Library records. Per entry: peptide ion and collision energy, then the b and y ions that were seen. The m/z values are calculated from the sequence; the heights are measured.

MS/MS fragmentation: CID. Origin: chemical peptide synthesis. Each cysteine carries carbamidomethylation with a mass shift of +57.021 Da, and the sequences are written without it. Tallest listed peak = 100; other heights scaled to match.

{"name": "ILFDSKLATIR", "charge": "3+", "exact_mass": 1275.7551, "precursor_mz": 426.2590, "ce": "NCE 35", "peaks": [[175.12, 1, "y1"], [195.13, 1, "y3++"], [227.18, 11, "b2"], [230.65, 1, "y4++"], [287.19, 1, "y5++"], [288.20, 1, "y2"], [351.24, 1, "y6++"], [352.70, 1, "b6++"], [374.24, 1, "b3"], [389.25, 2, "y3"], [394.75, 15, "y7++"], [409.24, 1, "b7++"], [444.76, 1, "b8++"], [452.27, 4, "y8++"], [460.29, 1, "y4"], [489.27, 3, "b4"], [495.29, 1, "b9++"], [525.80, 100, "y9++"], [573.37, 2, "y5"], [576.30, 1, "b5"], [582.34, 11, "y10++"], [701.47, 1, "y6"], [704.40, 1, "b6"], [788.50, 1, "y7"], [817.48, 1, "b7"], [888.52, 1, "b8"], [903.53, 1, "y8"], [989.57, 1, "b9"]]}

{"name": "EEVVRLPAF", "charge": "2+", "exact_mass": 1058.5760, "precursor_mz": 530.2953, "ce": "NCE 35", "peaks": [[166.09, 27, "y1"], [237.12, 2, "y2"], [259.09, 10, "b2"], [302.18, 1, "y5++"], [334.18, 100, "y3"], [351.72, 1, "y6++"], [358.16, 7, "b3"], [363.71, 1, "b6++"], [401.25, 13, "y7++"], [412.24, 6, "b7++"], [447.26, 52, "y4"], [447.76, 52, "b8++"], [457.23, 6, "b4"], [465.77, 1, "y8++"], [603.36, 91, "y5"], [613.33, 7, "b5"], [702.43, 37, "y6"], [726.41, 21, "b6"], [801.50, 22, "y7"], [823.47, 1, "b7"], [894.50, 7, "b8"], [930.54, 1, "y8"]]}

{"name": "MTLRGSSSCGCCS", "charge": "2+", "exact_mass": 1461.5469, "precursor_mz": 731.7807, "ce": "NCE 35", "peaks": [[233.10, 1, "b2"], [266.08, 39, "y2"], [346.18, 2, "b3"], [367.19, 1, "b7++"], [426.11, 26, "y3"], [483.13, 31, "y4"], [490.72, 3, "b9++"], [502.28, 53, "b4"], [519.23, 4, "b10++"], [559.19, 27, "y10++"], [559.30, 27, "b5"], [599.24, 22, "b11++"], [615.74, 61, "y11++"], [643.16, 55, "y5"], [646.33, 60, "b6"], [666.26, 17, "y12++"], [679.26, 100, "b12++"], [817.23, 41, "y7"], [820.40, 67, "b8"], [904.26, 8, "y8"], [961.28, 41, "y9"], [980.43, 81, "b9"], [1037.45, 36, "b10"], [1117.38, 22, "y10"], [1197.48, 91, "b11"], [1230.47, 14, "y11"], [1331.51, 2, "y12"]]}

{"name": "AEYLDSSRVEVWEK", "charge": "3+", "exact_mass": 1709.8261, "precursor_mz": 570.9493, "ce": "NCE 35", "peaks": [[201.09, 6, "b2"], [231.62, 1, "y3++"], [276.16, 1, "y2"], [281.16, 1, "y4++"], [345.68, 1, "y5++"], [364.15, 3, "b3"], [395.21, 1, "y6++"], [461.72, 3, "b8++"], [462.23, 3, "y3"], [473.26, 1, "y7++"], [477.23, 2, "b4"], [511.25, 1, "b9++"], [516.78, 1, "y8++"], [560.29, 5, "y9++"], [561.30, 4, "y4"], [575.77, 1, "b10++"], [592.26, 1, "b5"], [617.81, 9, "y10++"], [625.31, 1, "b11++"], [674.35, 11, "y11++"], [679.29, 1, "b6"], [690.35, 1, "y5"], [718.35, 1, "b12++"], [755.88, 100, "y12++"], [766.33, 1, "b7"], [782.87, 1, "b13++"], [789.41, 1, "y6"], [820.40, 2, "y13++"], [922.43, 1, "b8"], [945.52, 1, "y7"], [1021.49, 1, "b9"], [1119.58, 1, "y9"], [1150.54, 1, "b10"], [1435.69, 1, "b12"]]}

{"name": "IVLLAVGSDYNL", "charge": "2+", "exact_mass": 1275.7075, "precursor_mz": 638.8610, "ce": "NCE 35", "peaks": [[213.16, 2, "b2"], [246.14, 2, "y2"], [326.24, 6, "b3"], [409.21, 2, "y3"], [439.33, 7, "b4"], [510.36, 45, "b5"], [524.24, 8, "y4"], [609.43, 100, "b6"], [611.27, 15, "y5"], [666.45, 6, "b7"], [668.29, 97, "y6"], [753.49, 5, "b8"], [767.36, 53, "y7"], [838.39, 14, "y8"], [868.51, 3, "b9"], [951.48, 6, "y9"], [1031.58, 10, "b10"], [1064.56, 2, "y10"], [1145.62, 11, "b11"], [1163.63, 1, "y11"]]}

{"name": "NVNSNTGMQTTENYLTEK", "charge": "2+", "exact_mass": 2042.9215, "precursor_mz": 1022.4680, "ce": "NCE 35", "peaks": [[328.16, 2, "b3"], [377.20, 40, "y3"], [415.19, 9, "b4"], [490.29, 34, "y4"], [529.24, 9, "b5"], [630.28, 20, "b6"], [653.35, 27, "y5"], [679.32, 4, "y11++"], [687.31, 8, "b7"], [758.35, 8, "y13++"], [767.39, 57, "y6"], [815.37, 14, "y14++"], [818.35, 18, "b8"], [858.89, 18, "y15++"], [896.44, 49, "y7"], [915.91, 63, "y16++"], [946.40, 24, "b9"], [965.45, 26, "y17++"], [997.48, 71, "y8"], [1047.45, 9, "b10"], [1098.53, 90, "y9"], [1148.50, 11, "b11"], [1226.59, 83, "y10"], [1277.54, 12, "b12"], [1357.63, 32, "y11"], [1391.59, 8, "b13"], [1414.65, 100, "y12"], [1515.70, 39, "y13"], [1554.65, 11, "b14"], [1629.74, 16, "y14"], [1667.73, 17, "b15"], [1716.77, 18, "y15"], [1768.78, 6, "b16"], [1830.82, 6, "y16"], [1897.82, 6, "b17"]]}

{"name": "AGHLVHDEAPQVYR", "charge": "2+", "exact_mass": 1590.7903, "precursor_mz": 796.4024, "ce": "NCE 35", "peaks": [[266.12, 11, "b3"], [338.18, 3, "y2"], [379.21, 16, "b4"], [430.21, 1, "b8++"], [437.25, 2, "y3"], [478.28, 32, "b5"], [489.24, 1, "y8++"], [514.25, 1, "b10++"], [557.77, 4, "y9++"], [565.31, 1, "y4"], [578.28, 2, "b11++"], [607.30, 2, "y10++"], [615.34, 15, "b6"], [627.81, 2, "b12++"], [662.36, 29, "y5"], [663.84, 13, "y11++"], [709.35, 1, "b13++"], [730.36, 18, "b7"], [732.37, 34, "y12++"], [733.40, 23, "y6"], [760.88, 4, "y13++"], [859.41, 12, "b8"], [862.44, 31, "y7"], [930.44, 22, "b9"], [977.47, 39, "y8"], [1027.50, 1, "b10"], [1114.53, 100, "y9"], [1155.55, 2, "b11"], [1213.60, 44, "y10"], [1254.62, 5, "b12"], [1326.68, 9, "y11"], [1417.69, 4, "b13"]]}